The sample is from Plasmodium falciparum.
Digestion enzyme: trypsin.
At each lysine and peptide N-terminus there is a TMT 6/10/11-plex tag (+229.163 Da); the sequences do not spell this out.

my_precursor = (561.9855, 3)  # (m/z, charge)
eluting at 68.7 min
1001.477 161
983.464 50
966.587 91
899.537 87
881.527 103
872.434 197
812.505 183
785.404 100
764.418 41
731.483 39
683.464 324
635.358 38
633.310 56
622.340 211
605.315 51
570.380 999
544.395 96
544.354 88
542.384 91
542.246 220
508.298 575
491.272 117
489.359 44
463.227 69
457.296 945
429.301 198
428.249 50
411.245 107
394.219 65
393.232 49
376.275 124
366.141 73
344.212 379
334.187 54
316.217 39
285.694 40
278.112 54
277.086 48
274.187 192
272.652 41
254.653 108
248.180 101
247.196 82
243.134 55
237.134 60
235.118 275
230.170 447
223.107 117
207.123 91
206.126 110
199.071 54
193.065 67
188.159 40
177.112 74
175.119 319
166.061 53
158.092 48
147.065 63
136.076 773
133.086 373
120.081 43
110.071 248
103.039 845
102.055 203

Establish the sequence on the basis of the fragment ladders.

Converting the precursor at m/z 561.9855 (3+) to neutral mass gives 1682.935 Da.

From a start of water plus a proton (19.018), the y ions read from the C-terminal end:
y1 175.119: +156.101 = R
y2 274.187: +99.068 = V
y3 411.245: +137.058 = H
y4 508.298: +97.053 = P
y5 622.340: +114.042 = N
y6 785.404: +163.064 = Y
y7 872.434: +87.030 = S
y8 1001.477: +129.043 = E
Gap between the last y ion and the whole peptide (MH+): 682.46 = a gap of unknown composition

Stepping through the b ions from the N-terminus, beginning from a proton (1.007):
b1 344.212: +343.205 = N with the terminal +229.16
b2 457.296: +113.084 = L/I
b3 570.380: +113.084 = L/I
b4 683.464: +113.084 = L/I
b5 812.505: +129.041 = E
b6 899.537: +87.032 = S

The peptide assignment is NLLIESYNPHVR, for which the calculated mass is 1682.931 Da. The ladders do not distinguish L from I.

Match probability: 0.99
Marked peaks: E immonium 102.055, H immonium 110.071, Y immonium 136.076, y1-NH3 158.092, y1 175.119, y3 2+ 206.126, PH-CO internal 207.123, whole tag 230.170, PH internal 235.118, HV internal 237.134, IE internal 243.134, y4 2+ 254.653, y2 274.187, YN internal 278.112, a1 316.217, PHV internal 334.187, b1 344.212, y3-H2O 393.232, y3-NH3 394.219, y3 411.245, a2 429.301, b2 457.296, y4-NH3 491.272, y4 508.298, a3 542.384, b3 570.380, y5-NH3 605.315, y5 622.340, b4 683.464, y6 785.404, b5 812.505, y7 872.434, b6-H2O 881.527, b6 899.537, y8-H2O 983.464, y8 1001.477